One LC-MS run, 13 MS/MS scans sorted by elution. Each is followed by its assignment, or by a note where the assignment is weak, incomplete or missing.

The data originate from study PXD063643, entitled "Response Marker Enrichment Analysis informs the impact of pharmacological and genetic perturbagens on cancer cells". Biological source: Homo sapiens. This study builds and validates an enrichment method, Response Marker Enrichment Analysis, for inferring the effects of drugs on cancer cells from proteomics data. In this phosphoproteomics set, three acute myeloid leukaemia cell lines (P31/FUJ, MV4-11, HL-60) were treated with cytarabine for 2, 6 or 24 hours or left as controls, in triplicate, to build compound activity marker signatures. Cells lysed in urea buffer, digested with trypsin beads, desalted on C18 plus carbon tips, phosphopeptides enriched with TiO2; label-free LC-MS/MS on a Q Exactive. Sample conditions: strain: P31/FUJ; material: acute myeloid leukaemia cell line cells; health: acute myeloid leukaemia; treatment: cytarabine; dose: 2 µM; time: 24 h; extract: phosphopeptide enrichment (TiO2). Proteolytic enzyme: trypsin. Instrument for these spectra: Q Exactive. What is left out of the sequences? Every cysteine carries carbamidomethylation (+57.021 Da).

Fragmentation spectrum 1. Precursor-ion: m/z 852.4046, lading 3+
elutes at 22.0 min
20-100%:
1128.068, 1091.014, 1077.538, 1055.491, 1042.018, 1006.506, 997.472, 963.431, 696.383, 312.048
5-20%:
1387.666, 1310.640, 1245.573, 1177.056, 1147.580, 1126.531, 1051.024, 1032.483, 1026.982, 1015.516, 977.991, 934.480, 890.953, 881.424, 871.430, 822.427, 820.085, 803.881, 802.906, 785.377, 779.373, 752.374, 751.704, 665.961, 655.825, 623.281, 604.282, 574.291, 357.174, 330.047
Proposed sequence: TTTAAGSSHSRPGVPVEGS(ph)PGRNPGV
Confidence in the match: strong, 90%
Intensity explained: 73% | Observed mass: 2554.192 Da | Residues the ladder does not order: S7-H9, S10-V14, P15-S19, P20-V26
Fragment assignments: {"b4-H2O": 357.174, "y12-H3PO4++": 574.291, "y12++": 623.281, "b14++": 655.825, "y7": 696.383, "y9-H3PO4": 822.427, "y17++": 871.430, "b19-H3PO4++": 881.424, "y18-H3PO4++": 890.953, "y19-H3PO4++": 934.480, "y20-H3PO4++": 977.991, "y21-H3PO4++": 1006.506, "y20++": 1026.982, "y22-H3PO4++": 1042.018, "y21++": 1055.491, "y23-H3PO4++": 1077.538, "y22++": 1091.014, "y23++": 1126.531, "y24-H3PO4++": 1128.068, "y12-H3PO4": 1147.580, "y24++": 1177.056, "y12": 1245.573, "b14": 1310.640}

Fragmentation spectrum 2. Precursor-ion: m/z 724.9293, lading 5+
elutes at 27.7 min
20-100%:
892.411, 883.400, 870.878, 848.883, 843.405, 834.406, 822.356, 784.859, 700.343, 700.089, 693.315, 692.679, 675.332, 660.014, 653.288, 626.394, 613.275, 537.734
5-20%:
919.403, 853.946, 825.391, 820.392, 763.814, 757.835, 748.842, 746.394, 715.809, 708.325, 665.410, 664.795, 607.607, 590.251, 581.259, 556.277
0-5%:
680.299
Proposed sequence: KS(ph)SFNVSDVARPEAAGSPPEEGGCTEGTPAKDHR
Confidence in the match: very weak, 30%
Alternative assignments: KSS(ph)FNVSDVARPEAAGSPPEEGGCTEGTPAKDHR [very weak, 30%]; KSSFNVS(ph)DVARPEAAGSPPEEGGCTEGTPAKDHR [very weak, 25%]
Too few site-determining ions to place the modification firmly.
Observed mass: 3619.610 Da
Fragment assignments for the leading candidate: {"y10++": 556.277, "y17+++": 613.275, "y12++": 664.795, "y13++": 693.315, "b13-H3PO4++": 700.343, "y14-H2O++": 748.842, "y14++": 757.835, "b14++": 784.859, "b15++": 820.392, "y15++": 822.356, "b17-H3PO4++": 843.405, "b16++": 848.883, "y16++": 870.878, "b17-H2O++": 883.400, "b17++": 892.411, "y17++": 919.403}

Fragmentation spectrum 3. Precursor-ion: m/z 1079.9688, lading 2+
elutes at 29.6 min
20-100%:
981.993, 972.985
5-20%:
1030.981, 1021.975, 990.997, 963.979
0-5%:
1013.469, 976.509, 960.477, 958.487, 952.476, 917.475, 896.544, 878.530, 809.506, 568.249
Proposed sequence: EWNGVVSES(ph)DS(ph)PVKRPGR
Confidence in the match: very weak, 30%
Alternative assignments: EWNGVVS(ph)ESDS(ph)PVKRPGR [very weak, 25%]
Too few site-determining ions to place the modification firmly.
Observed mass: 2157.923 Da
Fragment assignments for the leading candidate: {"b5-H2O": 568.249, "y7": 809.506, "y8-H3PO4": 878.530, "y8-H2O": 958.487, "y8": 976.509, "precursor-H3PO4++": 1030.981}

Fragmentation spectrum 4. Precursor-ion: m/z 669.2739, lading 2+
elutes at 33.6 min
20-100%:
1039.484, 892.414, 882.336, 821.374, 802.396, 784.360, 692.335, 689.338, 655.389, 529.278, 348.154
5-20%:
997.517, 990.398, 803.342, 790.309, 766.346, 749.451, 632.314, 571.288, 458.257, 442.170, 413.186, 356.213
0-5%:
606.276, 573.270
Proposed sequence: none found
Observed mass: 1336.533 Da

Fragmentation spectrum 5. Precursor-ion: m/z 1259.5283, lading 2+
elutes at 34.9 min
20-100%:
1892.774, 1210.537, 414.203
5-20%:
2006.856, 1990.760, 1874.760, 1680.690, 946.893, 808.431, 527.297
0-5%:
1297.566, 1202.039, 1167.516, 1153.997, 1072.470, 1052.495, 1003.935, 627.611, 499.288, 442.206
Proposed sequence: no confident match
Observed mass: 2517.042 Da

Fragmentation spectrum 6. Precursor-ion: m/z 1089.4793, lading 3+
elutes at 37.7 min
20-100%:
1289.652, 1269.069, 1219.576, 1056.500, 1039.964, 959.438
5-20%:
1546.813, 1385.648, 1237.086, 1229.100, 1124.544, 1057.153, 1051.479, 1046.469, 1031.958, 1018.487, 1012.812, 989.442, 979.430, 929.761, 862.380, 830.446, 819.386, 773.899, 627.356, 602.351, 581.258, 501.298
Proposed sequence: GPLNS(ph)ESSNQS(ph)LCSVGSLSDKEVETPEKK
Confidence in the match: very weak, 5%
Alternative assignments: GPLNSES(ph)SNQS(ph)LCSVGSLSDKEVETPEKK [very weak, 5%]; GPLNSESS(ph)NQS(ph)LCSVGSLSDKEVETPEKK [very weak, 5%]; GPLNSES(ph)S(ph)NQSLCSVGSLSDKEVETPEKK [very weak, 5%]
Too few site-determining ions to place the modification firmly.
Observed mass: 3265.416 Da
Fragment assignments for the leading candidate: {"y4": 501.298, "y5": 602.351, "y14++": 773.899, "y7": 830.446, "y11": 1289.652, "y14": 1546.813}

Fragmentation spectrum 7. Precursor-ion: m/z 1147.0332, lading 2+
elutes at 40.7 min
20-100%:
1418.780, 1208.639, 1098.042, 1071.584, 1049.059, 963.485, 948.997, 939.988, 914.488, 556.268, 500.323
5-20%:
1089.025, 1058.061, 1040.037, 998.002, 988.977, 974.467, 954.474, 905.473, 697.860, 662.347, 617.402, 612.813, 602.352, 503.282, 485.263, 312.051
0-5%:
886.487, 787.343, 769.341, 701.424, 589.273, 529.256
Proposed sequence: TVS(ph)PGSVS(ph)PIHGQGQVVENLK
Confidence in the match: moderate, 65%
Alternative assignments: TVS(ph)PGS(ph)VSPIHGQGQVVENLK [very weak, 15%]
Too few site-determining ions to place the modification firmly.
Observed mass: 2292.052 Da
Fragment assignments for the leading candidate: {"y4-H2O": 485.263, "y4": 503.282, "y5": 602.352, "y6": 701.424, "y8": 886.487, "y18-H3PO4++": 914.488, "y18-H2O++": 954.474, "y18++": 963.485, "y19-H3PO4++": 998.002, "y10": 1071.584, "precursor-H3PO4++": 1098.042, "y11": 1208.639, "y13": 1418.780}

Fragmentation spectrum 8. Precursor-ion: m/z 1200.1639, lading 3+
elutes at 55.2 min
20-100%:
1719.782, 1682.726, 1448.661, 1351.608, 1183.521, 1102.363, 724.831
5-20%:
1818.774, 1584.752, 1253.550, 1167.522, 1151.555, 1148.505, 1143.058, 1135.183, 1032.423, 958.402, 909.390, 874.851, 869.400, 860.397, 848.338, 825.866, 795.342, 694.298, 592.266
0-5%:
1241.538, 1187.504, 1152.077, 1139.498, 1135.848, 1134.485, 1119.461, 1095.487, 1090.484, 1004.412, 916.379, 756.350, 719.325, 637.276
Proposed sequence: unknown
Observed mass: 3597.470 Da

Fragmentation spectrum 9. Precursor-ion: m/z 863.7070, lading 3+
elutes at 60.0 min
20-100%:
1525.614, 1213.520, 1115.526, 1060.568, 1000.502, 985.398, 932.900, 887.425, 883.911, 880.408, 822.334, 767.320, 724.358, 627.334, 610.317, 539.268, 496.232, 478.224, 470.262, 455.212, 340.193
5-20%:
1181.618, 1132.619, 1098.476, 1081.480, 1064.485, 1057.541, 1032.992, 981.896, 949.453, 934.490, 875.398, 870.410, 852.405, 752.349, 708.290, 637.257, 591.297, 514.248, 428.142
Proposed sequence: LSEPSLPIEDS(ph)QDLYNAS(ph)PEPK
Confidence in the match: strong, 90%
Intensity explained: 65% | Observed mass: 2588.099 Da | Residues the ladder does not order: L1-S5, P7-Q12, P19-K22
Fragment assignments: {"int(PIED)": 455.212, "y4": 470.262, "b5-H2O": 496.232, "b5": 514.248, "y6-H3PO4": 610.317, "b6": 627.334, "y5": 637.257, "y6": 708.290, "y7-H3PO4": 724.358, "y7": 822.334, "y8-H3PO4": 887.425, "y16-H3PO4++": 932.900, "y16++": 981.896, "y8": 985.398, "y9-H3PO4": 1000.502, "y9-NH3": 1081.480, "y9": 1098.476, "y10-H3PO4": 1115.526, "y10": 1213.520, "y13-H3PO4": 1525.614}

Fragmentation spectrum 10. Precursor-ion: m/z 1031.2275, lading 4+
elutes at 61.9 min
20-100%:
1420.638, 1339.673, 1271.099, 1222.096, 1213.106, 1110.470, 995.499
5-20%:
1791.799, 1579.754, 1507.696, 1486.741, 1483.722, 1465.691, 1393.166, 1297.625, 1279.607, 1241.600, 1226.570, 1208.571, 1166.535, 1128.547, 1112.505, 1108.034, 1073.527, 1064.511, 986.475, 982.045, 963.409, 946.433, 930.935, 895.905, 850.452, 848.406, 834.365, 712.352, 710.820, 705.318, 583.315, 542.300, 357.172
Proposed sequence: SVVS(ph)DLEADDVKGSVPLSSS(ph)PPATHFPDETEITNPVPK
Confidence in the match: very weak, 20%
Alternative assignments: S(ph)VVSDLEADDVKGSVPLSSS(ph)PPATHFPDETEITNPVPK [very weak, 20%]
Too few site-determining ions to place the modification firmly.
Observed mass: 4120.881 Da
Fragment assignments for the leading candidate: {"b6-H3PO4": 583.315, "b7-H3PO4": 712.352, "b18-H2O++": 930.935, "y18-H2O++": 986.475, "y18++": 995.499, "y20-H3PO4++": 1073.527, "b11-H3PO4": 1112.505, "y23-H3PO4++": 1222.096, "y23++": 1271.099, "b13-H3PO4": 1297.625, "y12": 1339.673, "b15-H3PO4": 1483.722, "y13": 1486.741}

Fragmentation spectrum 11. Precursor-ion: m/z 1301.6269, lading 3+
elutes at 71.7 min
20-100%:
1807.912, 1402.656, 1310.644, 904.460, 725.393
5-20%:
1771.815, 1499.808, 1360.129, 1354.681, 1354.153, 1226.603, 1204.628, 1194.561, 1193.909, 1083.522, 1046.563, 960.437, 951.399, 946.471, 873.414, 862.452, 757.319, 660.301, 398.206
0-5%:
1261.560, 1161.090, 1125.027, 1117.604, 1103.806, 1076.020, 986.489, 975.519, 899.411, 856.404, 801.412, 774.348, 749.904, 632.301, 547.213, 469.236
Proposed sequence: LLPNGDYLNVS(ph)PSDAVTTGTPPDFFSAALHPGGEPLR
Confidence in the match: weak, 40%
Alternative assignments: LLPNGDYLNVSPS(ph)DAVTTGTPPDFFSAALHPGGEPLR [very weak, 15%]; LLPNGDYLNVSPSDAVTTGT(ph)PPDFFSAALHPGGEPLR [very weak, 10%]; LLPNGDYLNVSPSDAVTT(ph)GTPPDFFSAALHPGGEPLR [very weak, 10%]
Too few site-determining ions to place the modification firmly.
Observed mass: 3901.859 Da
Fragment assignments for the leading candidate: {"int(PNGDY)": 547.213, "int(PNGDYL)": 660.301, "y7": 725.393, "y14++": 749.904, "y8": 862.452, "y17++": 904.460, "y18-NH3++": 946.471, "y9": 975.519, "y10": 1046.563, "y21-NH3++": 1076.020, "y11": 1117.604, "y23-NH3++": 1161.090, "y12": 1204.628, "y26-NH3++": 1310.644, "y27++": 1402.656, "y17": 1807.912}

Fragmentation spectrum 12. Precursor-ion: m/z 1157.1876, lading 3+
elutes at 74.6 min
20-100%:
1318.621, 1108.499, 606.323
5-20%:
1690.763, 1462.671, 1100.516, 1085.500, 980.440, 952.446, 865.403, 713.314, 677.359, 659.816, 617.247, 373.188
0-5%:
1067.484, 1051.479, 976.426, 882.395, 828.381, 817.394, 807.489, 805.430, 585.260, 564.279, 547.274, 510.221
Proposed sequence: ST(ph)PVSQLGSADFPEAPDPFQPLGADSGDPFQSK
Confidence in the match: very weak, 25%
Alternative assignments: STPVS(ph)QLGSADFPEAPDPFQPLGADSGDPFQSK [very weak, 15%]; STPVSQLGS(ph)ADFPEAPDPFQPLGADSGDPFQSK [very weak, 10%]; S(ph)TPVSQLGSADFPEAPDPFQPLGADSGDPFQSK [very weak, 10%]
Too few site-determining ions to place the modification firmly.
Observed mass: 3468.541 Da
Fragment assignments for the leading candidate: {"int(PFQ)": 373.188, "int(PEAPD)": 510.221, "y5": 606.323, "y13++": 659.816, "y8": 865.403, "y9": 980.440, "y10": 1051.479, "y21++": 1100.516, "y11": 1108.499, "y13": 1318.621}

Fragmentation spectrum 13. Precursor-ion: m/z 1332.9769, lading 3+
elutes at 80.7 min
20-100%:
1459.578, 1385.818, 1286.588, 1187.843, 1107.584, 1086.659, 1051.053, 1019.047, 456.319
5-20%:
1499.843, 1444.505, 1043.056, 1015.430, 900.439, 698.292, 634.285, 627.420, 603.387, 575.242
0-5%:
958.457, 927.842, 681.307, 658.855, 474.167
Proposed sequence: ILLPS(ph)FQDSEDDDDILPNM(ox)DKNPTTPSSVIFPLVK
Confidence in the match: very weak, 30%
Alternative assignments: ILLPSFQDS(ph)EDDDDILPNM(ox)DKNPTTPSSVIFPLVK [very weak, 30%]
Too few site-determining ions to place the modification firmly.
Observed mass: 3995.909 Da
Fragment assignments for the leading candidate: {"y4": 456.319, "int(PNM(ox)D)": 474.167, "y5": 603.387, "y19++": 1051.053, "y10": 1086.659, "y20++": 1107.584, "y13": 1385.818, "y14": 1499.843}